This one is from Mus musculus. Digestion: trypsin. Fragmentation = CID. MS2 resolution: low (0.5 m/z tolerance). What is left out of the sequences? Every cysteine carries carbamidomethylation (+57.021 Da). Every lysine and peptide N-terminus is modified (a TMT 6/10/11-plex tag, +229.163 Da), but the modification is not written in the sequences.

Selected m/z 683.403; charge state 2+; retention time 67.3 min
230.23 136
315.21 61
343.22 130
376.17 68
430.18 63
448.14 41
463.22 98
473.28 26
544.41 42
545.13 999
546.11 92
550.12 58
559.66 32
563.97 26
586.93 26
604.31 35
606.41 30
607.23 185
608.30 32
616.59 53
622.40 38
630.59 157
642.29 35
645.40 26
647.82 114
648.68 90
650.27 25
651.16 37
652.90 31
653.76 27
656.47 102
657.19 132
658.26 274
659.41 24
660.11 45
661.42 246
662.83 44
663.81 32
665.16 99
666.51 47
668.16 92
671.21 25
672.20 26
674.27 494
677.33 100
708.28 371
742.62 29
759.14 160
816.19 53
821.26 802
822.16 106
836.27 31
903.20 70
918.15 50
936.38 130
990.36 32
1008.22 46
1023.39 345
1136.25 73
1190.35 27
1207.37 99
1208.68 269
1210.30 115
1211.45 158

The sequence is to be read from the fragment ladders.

Precursor (2+) at m/z 683.403: neutral mass 1364.791 Da.

y fragments, read from the C-terminus, starting with one water and one proton (19.018):
y1 376.17: +357.15 = K(+229.16)
y2 463.22: +87.05 = S
y3 550.12: +86.90 = S
y4 607.23: +57.11 = G
y5 708.28: +101.05 = T
y6 821.26: +112.98 = L/I
y7 936.38: +115.12 = D
y8 1023.39: +87.01 = S
Between the last y ion and the whole peptide (MH+): 342.41 = L/I with the terminal +229.16

b series, read from the N-terminus, beginning at a proton (1.007):
b1 343.22: +342.21 = L/I with the terminal +229.16
b2 430.18: +86.96 = S
b3 545.13: +114.95 = D
b4 658.26: +113.13 = L/I
b6 816.19: +157.93 = perhaps A + S, or G + T (order unknown)
b8 990.36: +174.17 = perhaps S + S
From the final b ion to the whole peptide (MH+ minus water): 357.43 = K(+229.16)

LSDITGSSK matches; calculated mass 1364.792 Da. The masses do not tell L from I, so that choice is not read from the ladders.

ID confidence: secure, 99%
Labelled peaks: 315.21 a1+ | 343.22 b1+ | 376.17 y1+ | 430.18 b2+ | 463.22 y2+ | 545.13 b3+ | 546.11 b3+ isotope | 550.12 y3+ | 607.23 y4+ | 608.30 y4+ isotope | 658.26 b4+ | 659.41 b4+ isotope | 674.27 parent-H2O++ | 708.28 y5+ | 816.19 b6+ | 821.26 y6+ | 822.16 y6+ isotope | 936.38 y7+ | 990.36 b8+ | 1023.39 y8+